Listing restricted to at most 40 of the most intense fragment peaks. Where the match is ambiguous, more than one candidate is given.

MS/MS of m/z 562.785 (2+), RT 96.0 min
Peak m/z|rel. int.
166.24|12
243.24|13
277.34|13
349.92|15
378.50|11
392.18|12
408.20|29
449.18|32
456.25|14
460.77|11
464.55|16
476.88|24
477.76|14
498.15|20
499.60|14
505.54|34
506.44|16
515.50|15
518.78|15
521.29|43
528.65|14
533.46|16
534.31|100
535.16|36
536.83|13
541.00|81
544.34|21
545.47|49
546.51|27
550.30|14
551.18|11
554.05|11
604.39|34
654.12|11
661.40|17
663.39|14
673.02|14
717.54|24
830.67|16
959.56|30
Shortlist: {"DQNFVILEF": "95%"}
Share of listed intensity explained: 27%
Bond coverage: 5 of 8
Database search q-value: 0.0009
From protein: Platelet endothelial cell adhesion molecule (PECAM1, P16284)
Taxon: Homo sapiens
Precursor neutral mass: 1123.555 Da
Specificity: one end was not made by the enzyme
Order not shown by the fragments: D1-F4
Peak annotations: 166.24 is y1 | 408.20 is y3 | 505.54 is b4 | 506.44 is b4 isotope | 521.29 is y4 | 554.05 is p-H2O(2+) | 604.39 is b5 | 717.54 is b6 | 830.67 is b7 | 959.56 is b8

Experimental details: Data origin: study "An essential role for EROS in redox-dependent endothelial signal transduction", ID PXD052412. The biological source of the sample is Homo sapiens. Sample conditions: strain: HUVEC; material: cells. The digestion used trypsin. MS2 spectra: CID, acquired on LTQ Orbitrap Elite. Low-resolution MS/MS; allow 0.5 m/z on fragment masses.